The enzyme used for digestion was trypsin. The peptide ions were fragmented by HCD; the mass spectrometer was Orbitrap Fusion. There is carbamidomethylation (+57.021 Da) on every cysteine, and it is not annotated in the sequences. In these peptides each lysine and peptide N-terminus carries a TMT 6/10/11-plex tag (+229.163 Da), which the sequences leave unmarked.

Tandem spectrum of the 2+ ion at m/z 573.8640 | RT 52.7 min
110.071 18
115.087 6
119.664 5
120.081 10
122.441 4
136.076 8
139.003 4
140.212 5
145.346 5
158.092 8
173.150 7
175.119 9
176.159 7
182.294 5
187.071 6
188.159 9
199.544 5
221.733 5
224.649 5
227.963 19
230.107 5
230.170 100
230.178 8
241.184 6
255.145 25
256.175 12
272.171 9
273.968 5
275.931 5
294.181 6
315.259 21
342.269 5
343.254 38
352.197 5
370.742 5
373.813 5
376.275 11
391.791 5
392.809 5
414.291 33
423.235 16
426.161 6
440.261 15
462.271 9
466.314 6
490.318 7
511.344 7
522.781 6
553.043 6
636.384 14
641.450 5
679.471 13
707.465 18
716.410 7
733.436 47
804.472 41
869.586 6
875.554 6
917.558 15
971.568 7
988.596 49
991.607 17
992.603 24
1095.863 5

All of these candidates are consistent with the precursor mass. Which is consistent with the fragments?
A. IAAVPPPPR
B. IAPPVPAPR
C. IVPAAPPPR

Answer: B

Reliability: 99%
Identified fragments:
230.170 → cleaved tag
733.436 → y7+
804.472 → y8+
343.254 → b1+
414.291 → b2+
255.145 → y2-NH3+
315.259 → a1+
707.465 → b5+
423.235 → y4-NH3+
440.261 → y4+
636.384 → y6+
679.471 → a5+
272.171 → y2+
462.271 → int PPVPA
175.119 → y1+
158.092 → y1-NH3+
716.410 → y7-NH3+
511.344 → b3+
875.554 → b7+
294.181 → int PPV